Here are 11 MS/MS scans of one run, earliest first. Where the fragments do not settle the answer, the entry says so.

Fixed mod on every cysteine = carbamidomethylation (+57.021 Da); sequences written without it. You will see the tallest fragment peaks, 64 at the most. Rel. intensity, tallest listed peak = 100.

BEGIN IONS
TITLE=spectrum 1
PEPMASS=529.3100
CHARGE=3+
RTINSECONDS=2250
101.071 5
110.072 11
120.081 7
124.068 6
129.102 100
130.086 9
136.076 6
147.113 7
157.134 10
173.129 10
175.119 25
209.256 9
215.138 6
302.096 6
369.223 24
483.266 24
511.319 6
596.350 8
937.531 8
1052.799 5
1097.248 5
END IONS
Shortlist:
1. VKEYKVEILNPPR at M+1 - highly likely
Theoretical neutral mass: 1583.9035 Da; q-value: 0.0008; Protein match: Ubiquitin-like domain-containing CTD phosphatase 1 (UBLCP1, Q8WVY7); Taxon: Homo sapiens
Annotation:
136.076	imm(Y)
175.119	y1
369.223	y3
483.266	y4
596.350	y5

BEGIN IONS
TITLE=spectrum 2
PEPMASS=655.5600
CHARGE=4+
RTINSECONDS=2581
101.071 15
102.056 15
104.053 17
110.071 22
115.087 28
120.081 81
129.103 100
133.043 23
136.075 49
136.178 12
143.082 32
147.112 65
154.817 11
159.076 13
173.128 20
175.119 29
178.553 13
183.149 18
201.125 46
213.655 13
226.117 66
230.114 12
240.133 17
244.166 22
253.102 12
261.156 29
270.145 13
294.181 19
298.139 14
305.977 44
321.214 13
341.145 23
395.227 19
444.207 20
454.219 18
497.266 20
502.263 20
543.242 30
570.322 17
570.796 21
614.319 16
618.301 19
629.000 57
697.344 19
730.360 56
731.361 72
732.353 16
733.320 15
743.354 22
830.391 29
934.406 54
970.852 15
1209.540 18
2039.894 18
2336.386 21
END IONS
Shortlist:
1. VKSHIMPAEFSSCPLNSDEEVNK at M+1 - highly likely
Theoretical neutral mass: 2617.2152 Da; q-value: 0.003; Protein match: Ester hydrolase C11orf54 (C11orf54, Q9H0W9); Taxon: Homo sapiens
Annotation:
102.056	imm(E)
104.053	imm(M)
110.071	imm(H)
120.081	imm(F)
129.103	y1-H2O
133.043	imm(C(cam))
147.112	y1
261.156	y2
298.139	int PAE
497.266	b9 2+
570.796	b10 2+
614.319	b11 2+
618.301	y5
934.406	y8

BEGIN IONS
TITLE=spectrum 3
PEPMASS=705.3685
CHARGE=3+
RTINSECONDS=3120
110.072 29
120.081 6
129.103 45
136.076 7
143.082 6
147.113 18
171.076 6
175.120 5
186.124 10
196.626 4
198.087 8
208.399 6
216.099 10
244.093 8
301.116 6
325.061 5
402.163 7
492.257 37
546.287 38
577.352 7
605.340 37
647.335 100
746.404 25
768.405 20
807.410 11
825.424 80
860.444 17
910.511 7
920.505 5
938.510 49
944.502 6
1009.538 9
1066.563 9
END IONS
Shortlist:
1. [+42.0106]-AGIAHLYGIAGSTNVTGDQVK - highly likely
Theoretical neutral mass: 2113.0804 Da; Precursor mass error: +1.6 ppm; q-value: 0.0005; Protein match: Fructose-1,6-bisphosphatase 1 (FBP1, P09467); Taxon: Homo sapiens
Annotation:
110.072	imm(H)
129.103	y1-H2O
136.076	imm(Y)
143.082	a2
147.113	y1
171.076	b2
198.087	int TN-H2O
216.099	int TN
244.093	int DQ
301.116	int GDQ
402.163	int TGDQ
492.257	b5
546.287	y5
605.340	b6
647.335	y6
746.404	y7
768.405	b7
807.410	b8-H2O
825.424	b8
860.444	y8
910.511	a9
920.505	b9-H2O
938.510	b9
1009.538	b10
1066.563	b11

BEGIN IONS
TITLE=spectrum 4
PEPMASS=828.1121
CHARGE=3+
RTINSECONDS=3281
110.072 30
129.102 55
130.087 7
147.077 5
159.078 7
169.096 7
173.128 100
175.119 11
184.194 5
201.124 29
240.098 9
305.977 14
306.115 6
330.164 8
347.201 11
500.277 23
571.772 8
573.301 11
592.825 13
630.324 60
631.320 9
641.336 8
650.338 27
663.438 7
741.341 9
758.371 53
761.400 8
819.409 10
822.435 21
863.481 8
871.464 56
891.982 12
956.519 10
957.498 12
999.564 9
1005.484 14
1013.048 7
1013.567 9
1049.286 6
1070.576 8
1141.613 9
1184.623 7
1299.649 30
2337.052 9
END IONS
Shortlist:
1. SIEQLEKELLN[+0.9840]GQKLQGPETAR - almost certain
Theoretical neutral mass: 2481.3075 Da; Precursor mass error: +2.8 ppm; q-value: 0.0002; Protein match: Glycerol-3-phosphate dehydrogenase [NAD(+)], cytoplasmic (GPD1, P21695); Taxon: Homo sapiens
Annotation:
173.128	a2
175.119	y1
201.124	b2
330.164	b3
347.201	y3
500.277	y9 2+
573.301	y5
592.825	y11 2+
630.324	y6
641.336	b11-NH3 2+
650.338	y12 2+
741.341	y7-NH3
758.371	y7
822.435	p-NH3 3+
871.464	y8
891.982	y16 2+
956.519	y17 2+
957.498	b8
999.564	y9
1013.048	y18 2+
1070.576	b9
1141.613	y20 2+
1184.623	y11
1299.649	y12

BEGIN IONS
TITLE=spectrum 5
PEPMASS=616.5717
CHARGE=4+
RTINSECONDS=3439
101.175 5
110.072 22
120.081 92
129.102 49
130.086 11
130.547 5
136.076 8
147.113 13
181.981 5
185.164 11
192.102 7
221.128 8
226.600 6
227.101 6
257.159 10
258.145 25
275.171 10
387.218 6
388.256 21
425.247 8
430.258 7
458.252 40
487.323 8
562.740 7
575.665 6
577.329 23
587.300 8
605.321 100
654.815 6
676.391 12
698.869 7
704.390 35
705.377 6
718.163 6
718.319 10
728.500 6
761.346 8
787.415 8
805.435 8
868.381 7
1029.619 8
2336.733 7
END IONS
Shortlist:
1. [+26.0157]-RGFAFVTFDDHDSVDKIVIQK - highly likely
Theoretical neutral mass: 2462.2594 Da; Precursor mass error: -0.7 ppm; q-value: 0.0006
Annotation:
110.072	imm(H)
120.081	imm(F)
129.102	y1-H2O
130.086	y1-NH3
147.113	y1
257.159	y2-H2O
258.145	y2-NH3
275.171	y2
387.218	b3
388.256	y3
430.258	a4
458.252	b4
487.323	y4
587.300	y15 3+
605.321	b5
676.391	a6
698.869	y12 2+
704.390	b6
728.500	y6
761.346	b13 2+
787.415	b7-H2O
805.435	b7
868.381	b15 2+
1029.619	y9

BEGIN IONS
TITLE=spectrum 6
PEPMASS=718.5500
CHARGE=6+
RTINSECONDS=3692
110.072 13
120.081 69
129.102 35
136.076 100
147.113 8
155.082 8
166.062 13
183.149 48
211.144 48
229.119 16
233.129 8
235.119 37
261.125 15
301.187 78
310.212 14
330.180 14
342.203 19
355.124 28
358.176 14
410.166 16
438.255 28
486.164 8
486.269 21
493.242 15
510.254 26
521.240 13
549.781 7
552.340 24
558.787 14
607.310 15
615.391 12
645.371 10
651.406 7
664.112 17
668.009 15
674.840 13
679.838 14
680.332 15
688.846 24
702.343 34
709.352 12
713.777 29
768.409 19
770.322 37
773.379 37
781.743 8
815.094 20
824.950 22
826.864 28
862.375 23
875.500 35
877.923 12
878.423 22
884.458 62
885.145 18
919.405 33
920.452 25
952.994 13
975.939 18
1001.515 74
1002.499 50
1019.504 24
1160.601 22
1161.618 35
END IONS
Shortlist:
1. QCIVAHPVNPPYYIPLVELVPHPETAPTTVDRTHALMK at M+2 - highly likely
Theoretical neutral mass: 4303.2286 Da; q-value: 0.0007; Protein match: Lambda-crystallin homolog (CRYL1, Q9Y2S2); Taxon: Homo sapiens
Annotation:
110.072	imm(H)
129.102	y1-H2O
136.076	imm(Y)
147.113	y1
261.125	y2-NH3
310.212	int PLV
342.203	int LVE
358.176	int PPY
510.254	b9 2+
521.240	int PPYY
549.781	b10-H2O 2+
552.340	int PLVEL
558.787	b10 2+
607.310	b11 2+
651.406	int PLVELV
668.009	y18 3+
679.838	b12-H2O 2+
680.332	b12-NH3 2+
688.846	b12 2+
709.352	b6
781.743	y21 3+
884.458	y16 2+
952.994	y17 2+
1001.515	y18 2+
1002.499	b9-NH3
1019.504	b9

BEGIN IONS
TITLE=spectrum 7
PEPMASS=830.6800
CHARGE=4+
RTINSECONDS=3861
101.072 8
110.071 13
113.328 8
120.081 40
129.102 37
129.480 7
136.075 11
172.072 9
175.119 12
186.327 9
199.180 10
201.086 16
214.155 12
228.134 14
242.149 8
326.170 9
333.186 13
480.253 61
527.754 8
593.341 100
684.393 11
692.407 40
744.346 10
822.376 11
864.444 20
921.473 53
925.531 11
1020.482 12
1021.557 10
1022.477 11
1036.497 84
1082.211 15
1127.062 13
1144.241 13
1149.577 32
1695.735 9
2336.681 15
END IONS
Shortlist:
1. EALEKLQLNIVEMKDENATLDGGDVLFTGR at M+1 - more likely than not
2. EALEKLQLNIVEMKDEN[+0.9840]ATLDGGDVLFTGR - less likely
Deamidation and a 13C precursor both add about 1 Da.
Protein match: N(G),N(G)-dimethylarginine dimethylaminohydrolase 1 (DDAH1, O94760); Taxon: Homo sapiens
Annotation (best match):
101.072	imm(Q)
120.081	imm(F)
175.119	y1
201.086	b2
214.155	int LQ-CO
228.134	int LN
242.149	int LQ
333.186	y3
480.253	y4
593.341	y5
684.393	b6
692.407	y6
864.444	y8
921.473	y9
925.531	b8
1021.557	b9-H2O
1036.497	y10
1149.577	y11

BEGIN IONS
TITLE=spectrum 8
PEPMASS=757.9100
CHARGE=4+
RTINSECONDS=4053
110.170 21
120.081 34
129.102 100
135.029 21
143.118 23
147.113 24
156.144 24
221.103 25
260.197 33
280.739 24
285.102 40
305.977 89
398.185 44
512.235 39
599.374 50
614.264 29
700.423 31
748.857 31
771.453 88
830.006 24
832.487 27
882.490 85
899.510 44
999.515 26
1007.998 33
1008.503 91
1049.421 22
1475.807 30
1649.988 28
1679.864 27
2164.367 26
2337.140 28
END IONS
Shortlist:
1. M[+15.9949]HITDMKLPHLPGLEDLGIQATPLELK at M+2 - highly likely
Theoretical neutral mass: 3025.5981 Da; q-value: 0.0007; Protein match: NADH dehydrogenase [ubiquinone] 1 alpha subcomplex subunit 9, mitochondrial (NDUFA9, Q16795); Taxon: Homo sapiens
Annotation:
129.102	y1-H2O
147.113	y1
221.103	b2-CH4SO
260.197	y2
285.102	b2
398.185	b3
512.235	int PGLED
599.374	y5
614.264	b5
700.423	y6
771.453	y7
882.490	y8-NH3
899.510	y8
1007.998	b18 2+
1008.503	b18 2+ isotope

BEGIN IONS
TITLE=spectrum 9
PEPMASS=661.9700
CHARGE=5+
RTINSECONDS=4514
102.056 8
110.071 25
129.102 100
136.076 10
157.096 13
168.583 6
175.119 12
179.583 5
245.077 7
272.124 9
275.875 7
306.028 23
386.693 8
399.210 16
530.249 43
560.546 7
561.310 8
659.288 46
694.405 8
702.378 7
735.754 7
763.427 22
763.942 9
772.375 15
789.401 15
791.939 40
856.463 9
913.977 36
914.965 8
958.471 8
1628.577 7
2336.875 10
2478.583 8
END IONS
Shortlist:
1. LPHSVLLEIQKELLDYKGVGISVLEMSHR at M+2 - highly likely
Theoretical neutral mass: 3302.8061 Da; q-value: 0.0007; Protein match: Phosphoserine aminotransferase (PSAT1, Q9Y617); Taxon: Homo sapiens
Annotation:
102.056	imm(E)
110.071	imm(H)
136.076	imm(Y)
175.119	y1
386.693	y6 2+
399.210	y3
530.249	y4
659.288	y5
694.405	b12 2+
772.375	y6
958.471	y8

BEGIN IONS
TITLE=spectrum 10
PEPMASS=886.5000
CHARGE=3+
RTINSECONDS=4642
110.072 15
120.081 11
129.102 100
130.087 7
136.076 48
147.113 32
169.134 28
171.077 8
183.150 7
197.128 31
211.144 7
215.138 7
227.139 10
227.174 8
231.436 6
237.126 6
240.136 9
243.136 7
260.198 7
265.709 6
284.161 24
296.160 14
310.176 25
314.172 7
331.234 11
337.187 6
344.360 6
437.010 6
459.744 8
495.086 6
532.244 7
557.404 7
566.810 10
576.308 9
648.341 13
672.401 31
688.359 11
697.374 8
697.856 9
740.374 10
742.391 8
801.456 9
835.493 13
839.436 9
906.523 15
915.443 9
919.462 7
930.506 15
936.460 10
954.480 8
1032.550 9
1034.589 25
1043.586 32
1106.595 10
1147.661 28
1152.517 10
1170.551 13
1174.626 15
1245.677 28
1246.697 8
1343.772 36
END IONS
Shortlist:
1. QKHDGTVGLLTYPVLQAADILLYK at M+1 - highly likely
2. Q[+0.9840]KHDGTVGLLTYPVLQAADILLYK - less likely
Deamidation and a 13C precursor both add about 1 Da.
Theoretical neutral mass: 2655.4636 Da; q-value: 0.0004; Protein match: Tryptophan--tRNA ligase, mitochondrial (WARS2, Q9UGM6); Taxon: Homo sapiens
Annotation (best match):
110.072	imm(H)
120.081	b2-H2O 2+
129.102	y1-H2O
130.087	y1-NH3
136.076	imm(Y)
147.113	y1
240.136	b2-NH3
310.176	y2
459.744	b9-H2O 2+
566.810	b11-H2O 2+
648.341	b12-H2O 2+
672.401	y12 2+
835.493	y7
906.523	y8
919.462	b9-NH3
1032.550	b10-NH3
1034.589	y9

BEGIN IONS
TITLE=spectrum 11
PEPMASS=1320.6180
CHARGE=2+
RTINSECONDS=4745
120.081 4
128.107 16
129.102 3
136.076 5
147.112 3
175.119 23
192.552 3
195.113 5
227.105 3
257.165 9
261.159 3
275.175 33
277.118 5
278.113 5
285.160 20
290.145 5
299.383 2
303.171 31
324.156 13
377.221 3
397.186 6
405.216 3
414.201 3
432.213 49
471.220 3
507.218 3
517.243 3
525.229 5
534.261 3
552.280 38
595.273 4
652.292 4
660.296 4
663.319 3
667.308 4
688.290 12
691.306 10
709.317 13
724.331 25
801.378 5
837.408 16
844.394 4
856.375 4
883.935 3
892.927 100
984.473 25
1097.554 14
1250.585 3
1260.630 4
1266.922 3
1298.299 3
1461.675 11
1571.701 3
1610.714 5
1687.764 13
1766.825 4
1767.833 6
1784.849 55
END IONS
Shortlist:
1. [+42.0106]-LFEYGGFPPESNYLFLGDYVDR - highly likely
Theoretical neutral mass: 2639.2220 Da; Precursor mass error: -0.2 ppm; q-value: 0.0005
Annotation:
120.081	imm(F)
128.107	a1
136.076	imm(Y)
175.119	y1
195.113	int PP
261.159	int LF
275.175	a2
277.118	int FE
278.113	int NY
285.160	b2-H2O
290.145	y2
303.171	b2
324.156	int PPE
414.201	b3-H2O
432.213	b3
471.220	int FPPE
525.229	int PPESN
534.261	y4-H2O
552.280	y4
595.273	b4
652.292	b5
667.308	y5
688.290	int PPESNY
691.306	b6-H2O
709.317	b6
724.331	y6
837.408	y7
844.394	y14 2+
856.375	b7
883.935	y15-H2O 2+
892.927	y15 2+
984.473	y8
1097.554	y9
1260.630	y10
1461.675	y12
1687.764	y14
1766.825	y15-H2O
1767.833	y15-NH3
1784.849	y15

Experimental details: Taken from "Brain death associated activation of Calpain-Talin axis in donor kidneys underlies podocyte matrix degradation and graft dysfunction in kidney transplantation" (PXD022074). The sample was prepared from Homo sapiens. Sample details: run type: fraction series; material: kidney cortex biopsy, pooled; fraction: gel slice 16. Protein digestion was performed with trypsin. Acquisition instrument: Q Exactive HF.